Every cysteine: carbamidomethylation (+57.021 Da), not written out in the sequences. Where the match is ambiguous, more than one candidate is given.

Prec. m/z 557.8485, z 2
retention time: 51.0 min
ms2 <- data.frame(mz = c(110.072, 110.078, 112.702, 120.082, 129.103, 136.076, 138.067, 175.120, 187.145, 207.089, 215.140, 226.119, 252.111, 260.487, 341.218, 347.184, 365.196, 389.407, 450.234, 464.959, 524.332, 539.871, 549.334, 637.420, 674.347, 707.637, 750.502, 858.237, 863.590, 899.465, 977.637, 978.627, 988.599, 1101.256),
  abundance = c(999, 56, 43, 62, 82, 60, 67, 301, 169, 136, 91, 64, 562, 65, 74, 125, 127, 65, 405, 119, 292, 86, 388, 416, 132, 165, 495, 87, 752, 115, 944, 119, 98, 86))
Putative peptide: HNLLIHLVR
Posterior probability: 0.99
Next best: none in contention
From protein: Coiled-coil domain-containing protein 183 (CCDC183, Q5T5S1)
Position in protein: 107-115
Protein's organism: Homo sapiens
Precursor neutral mass: 1113.682 Da
Stretches of unproven order: H6-V8
Interpreted peaks:
y1 175.120
y4 524.332
y5 637.420
y6 750.502
y7 863.590
y8 977.637
b2 252.111
b3 365.196
b3-H2O 347.184
prec-NH3^2 549.334
internal NLL 341.218
immonium H 110.072

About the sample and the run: The analysed material came from Homo sapiens. The fragments were produced by HCD.